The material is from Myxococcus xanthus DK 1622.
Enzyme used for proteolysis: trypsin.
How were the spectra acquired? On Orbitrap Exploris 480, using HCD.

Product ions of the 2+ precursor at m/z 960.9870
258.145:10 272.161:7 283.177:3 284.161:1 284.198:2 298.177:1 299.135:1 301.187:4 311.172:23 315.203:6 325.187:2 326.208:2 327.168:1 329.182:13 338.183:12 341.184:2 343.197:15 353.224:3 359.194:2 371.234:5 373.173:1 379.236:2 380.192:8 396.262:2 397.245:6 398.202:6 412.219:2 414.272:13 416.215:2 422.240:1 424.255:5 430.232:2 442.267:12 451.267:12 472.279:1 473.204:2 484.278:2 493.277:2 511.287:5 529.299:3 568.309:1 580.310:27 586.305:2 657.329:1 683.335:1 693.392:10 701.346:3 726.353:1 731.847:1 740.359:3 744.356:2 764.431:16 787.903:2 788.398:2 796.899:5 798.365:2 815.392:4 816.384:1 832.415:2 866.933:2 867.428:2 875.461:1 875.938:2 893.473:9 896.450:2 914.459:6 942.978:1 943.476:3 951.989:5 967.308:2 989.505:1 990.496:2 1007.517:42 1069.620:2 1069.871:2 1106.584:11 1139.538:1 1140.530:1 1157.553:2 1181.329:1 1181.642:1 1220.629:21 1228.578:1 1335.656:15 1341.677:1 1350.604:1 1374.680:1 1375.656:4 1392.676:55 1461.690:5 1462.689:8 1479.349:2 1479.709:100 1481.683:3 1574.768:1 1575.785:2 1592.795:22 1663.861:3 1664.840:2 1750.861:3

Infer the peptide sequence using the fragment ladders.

The precursor's neutral mass is 1919.959 Da, given m/z 960.9870 and charge 2+.

y series, read from the C-terminus, beginning at water plus a proton (19.018):
y2 338.183: +319.165 = a gap consistent with R + Y
y3 451.267: +113.084 = L/I
y4 580.310: +129.043 = E
y5 693.392: +113.082 = L/I
y6 764.431: +71.039 = A
y7 893.473: +129.042 = E
y8 1007.517: +114.044 = N
y9 1106.584: +99.067 = V
y10 1220.629: +114.045 = N
y11 1335.656: +115.027 = D
y12 1392.676: +57.020 = G
y13 1479.709: +87.033 = S
y14 1592.795: +113.086 = L/I
y16 1750.861: +158.066 = a gap consistent with A + S, or G + T
Between the last y ion and the whole peptide (MH+): 170.11 = a gap consistent with A + V, or G + L/I

b series, read from the N-terminus, starting from a proton (1.007):
b(n) 258.145: +257.138 = a gap consistent with E + K, or R + T
b(n) 329.182: +71.037 = A
b(n) 442.267: +113.085 = L/I
b(n) 529.299: +87.032 = S
b(n) 701.346: +172.047 = a gap consistent with D + G
b(n) 815.392: +114.046 = N
b(n) 914.459: +99.067 = V
b(n) 1157.553: +243.094 = a gap consistent with D + Q, or E + N, or G + W
b(n) 1228.578: +71.025 = A
b(n) 1341.677: +113.099 = L/I

Between the cleavages of b 258.145 and y 1750.861, by the precursor mass: 87.03 = S

What the steps support is <gap 170.11>SALSGDNVNEALEL<gap 319.165>; they leave the rest open. Each L may be isoleucine.

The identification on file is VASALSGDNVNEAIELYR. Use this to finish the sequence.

Gap 170.11 -> VA (170.106)
Gap 319.165 -> YR (319.164)
Peptide mass: 1919.959 Da (calculated).

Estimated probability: 0.99
Annotation: {"b3": 258.145, "internal SAL": 272.161, "a4": 301.187, "b4-H2O": 311.172, "b4": 329.182, "y2": 338.183, "internal ASAL": 343.197, "internal SALS": 359.194, "internal LSGD": 373.173, "a5": 414.272, "b5-H2O": 424.255, "b5": 442.267, "y3": 451.267, "b6-H2O": 511.287, "b6": 529.299, "b7-H2O": 568.309, "y4": 580.310, "b8-H2O": 683.335, "y5": 693.392, "b8": 701.346, "y13-NH3 2+": 731.847, "y13 2+": 740.359, "y6": 764.431, "y14 2+": 796.899, "b9-NH3": 798.365, "b9": 815.392, "y15 2+": 832.415, "y16-H2O 2+": 866.933, "y16-NH3 2+": 867.428, "y7-H2O": 875.461, "y16 2+": 875.938, "y7": 893.473, "b10-H2O": 896.450, "b10": 914.459, "precursor-H2O 2+": 951.989, "y8-H2O": 989.505, "y8-NH3": 990.496, "y8": 1007.517, "y9": 1106.584, "b12-H2O": 1139.538, "b12": 1157.553, "y10": 1220.629, "b13": 1228.578, "y11": 1335.656, "b14": 1341.677, "y12-NH3": 1375.656, "y12": 1392.676, "y13-H2O": 1461.690, "y13-NH3": 1462.689, "y13": 1479.709, "y14": 1592.795, "y16": 1750.861}